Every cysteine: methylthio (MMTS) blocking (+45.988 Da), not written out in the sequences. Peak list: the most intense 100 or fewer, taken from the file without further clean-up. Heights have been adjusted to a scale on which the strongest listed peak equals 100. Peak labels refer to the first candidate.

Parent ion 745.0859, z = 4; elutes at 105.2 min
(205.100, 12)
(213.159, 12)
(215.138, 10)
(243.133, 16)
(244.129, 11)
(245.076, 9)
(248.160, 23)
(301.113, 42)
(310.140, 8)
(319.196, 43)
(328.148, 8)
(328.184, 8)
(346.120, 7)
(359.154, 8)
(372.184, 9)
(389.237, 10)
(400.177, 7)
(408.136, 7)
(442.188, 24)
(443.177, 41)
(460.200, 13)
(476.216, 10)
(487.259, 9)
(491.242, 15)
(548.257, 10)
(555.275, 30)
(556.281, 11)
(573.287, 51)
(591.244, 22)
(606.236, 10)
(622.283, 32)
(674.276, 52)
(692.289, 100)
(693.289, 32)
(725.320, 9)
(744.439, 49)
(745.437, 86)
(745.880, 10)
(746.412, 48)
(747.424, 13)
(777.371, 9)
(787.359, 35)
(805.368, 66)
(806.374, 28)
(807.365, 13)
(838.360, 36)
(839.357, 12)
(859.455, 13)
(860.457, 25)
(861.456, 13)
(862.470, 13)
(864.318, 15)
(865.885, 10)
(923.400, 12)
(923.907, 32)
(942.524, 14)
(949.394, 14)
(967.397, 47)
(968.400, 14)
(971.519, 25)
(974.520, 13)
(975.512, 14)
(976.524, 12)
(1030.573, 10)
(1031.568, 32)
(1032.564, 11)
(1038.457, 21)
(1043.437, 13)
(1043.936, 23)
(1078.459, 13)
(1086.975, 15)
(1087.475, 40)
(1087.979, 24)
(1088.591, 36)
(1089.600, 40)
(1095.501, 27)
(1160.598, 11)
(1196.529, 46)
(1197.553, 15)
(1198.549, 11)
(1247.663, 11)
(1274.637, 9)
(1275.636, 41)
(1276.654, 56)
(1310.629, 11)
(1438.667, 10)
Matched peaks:
a2+: 205.100
internal-TI: 215.138
internal-EI: 243.133
internal-KD: 244.129
internal-ED: 245.076
y2+: 248.160
internal-PTE-H2O: 310.140
y3+: 319.196
internal-PTE: 328.148
internal-TED: 346.120
internal-KDD: 359.154
internal-EDY: 408.136
internal-PTED: 443.177
internal-KDDT: 460.200
b4+: 476.216
y5+: 491.242
y10++: 548.257
b5+: 591.244
internal-PTEDY: 606.236
y6+: 622.283
b6-H2O+: 674.276
b6+: 692.289
b6+ iso1: 693.289
b7-H2O+: 787.359
b7+: 805.368
b7+ iso1: 806.374
y8+: 838.360
y8+ iso1: 839.357
y15++: 865.885
y16++: 923.400
y9-H2O+: 949.394
y9+: 967.397
y9+ iso1: 968.400
y18++: 1038.457
y10-NH3+: 1078.459
y19++: 1086.975
y10+: 1095.501
y11+: 1196.529
y13+: 1438.667
Matches:
- TMKDDTIPTEDYEEITKESEMGDATK - 99%
PTMs: none
Elemental formula: C123H197N29O52S2
Explained intensity: 47%
Bonds covered: 16 of 25
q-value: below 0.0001
Observed mass: 2976.314 Da

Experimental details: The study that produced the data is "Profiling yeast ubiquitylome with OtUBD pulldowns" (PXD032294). Species: Saccharomyces cerevisiae. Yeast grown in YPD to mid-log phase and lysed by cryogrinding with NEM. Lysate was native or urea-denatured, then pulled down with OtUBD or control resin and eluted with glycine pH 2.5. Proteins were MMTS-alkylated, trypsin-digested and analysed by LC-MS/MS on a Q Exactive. Sample conditions: material: whole cell lysate, affinity pulldown eluate; medium: YPD; time: mid-exponential phase. Digested with trypsin. Mass spectrometer used: Q Exactive.